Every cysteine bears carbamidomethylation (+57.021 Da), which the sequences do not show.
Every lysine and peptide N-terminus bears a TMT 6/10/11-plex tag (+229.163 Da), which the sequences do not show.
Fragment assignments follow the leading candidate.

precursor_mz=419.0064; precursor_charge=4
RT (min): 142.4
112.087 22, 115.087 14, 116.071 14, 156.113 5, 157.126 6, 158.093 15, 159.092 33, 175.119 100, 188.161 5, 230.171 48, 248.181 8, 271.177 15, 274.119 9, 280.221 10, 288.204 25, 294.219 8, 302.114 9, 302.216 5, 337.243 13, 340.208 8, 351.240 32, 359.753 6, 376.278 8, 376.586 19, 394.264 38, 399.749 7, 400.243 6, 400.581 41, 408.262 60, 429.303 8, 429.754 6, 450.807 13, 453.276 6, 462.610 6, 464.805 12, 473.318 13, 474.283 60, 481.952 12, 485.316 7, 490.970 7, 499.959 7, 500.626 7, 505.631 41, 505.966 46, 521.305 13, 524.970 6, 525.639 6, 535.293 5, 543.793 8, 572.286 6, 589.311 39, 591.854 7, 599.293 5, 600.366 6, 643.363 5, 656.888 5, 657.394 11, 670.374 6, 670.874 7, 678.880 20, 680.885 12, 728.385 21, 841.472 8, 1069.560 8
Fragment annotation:
175.119 y(1) +R
288.204 y(2) +L
474.283 y(3) +W
589.311 y(4) +D
429.754 y(6)^2 +LR
543.793 y(8)^2 +NN
294.219 b(1)^2 +K
351.240 b(2)^2 +N
408.262 b(3)^2 +N
464.805 b(4)^2 +L
600.366 b(6)^2 +RD
400.581 b(6)^3
462.610 b(7)^3 +W
158.093 y(1)-NH3
271.177 y(2)-NH3
572.286 y(4)-NH3
728.385 y(5)-NH3
841.472 y(6)-NH3
1069.560 y(8)-NH3
399.749 b(3)-NH3^2
591.854 b(6)-NH3^2
274.119 DW-CO internal
302.114 DW internal
112.087 imm. R-NH3
159.092 imm. W
230.171 cleaved tag
First choice: KNNLRDWLR (secure, 99%)
Modified residues: only the fixed ones | Elemental formula: C69[13C]8H127N21[15N]2O18 | Calculated mass: 1671.9939 Da | Error: +1.6 ppm | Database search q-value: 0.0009 | Order taken from the database: none

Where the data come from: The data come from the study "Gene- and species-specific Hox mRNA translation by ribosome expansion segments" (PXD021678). Species sampled: Mus musculus. Sample conditions: strain: C3H/10T1/2; material: cell lysate; extract: 4xS1m aptamer RNA pulldown, RNase A eluate. The protein sample was treated with trypsin for digestion. The instrument in this experiment was LTQ Orbitrap Elite; ions were fragmented by HCD.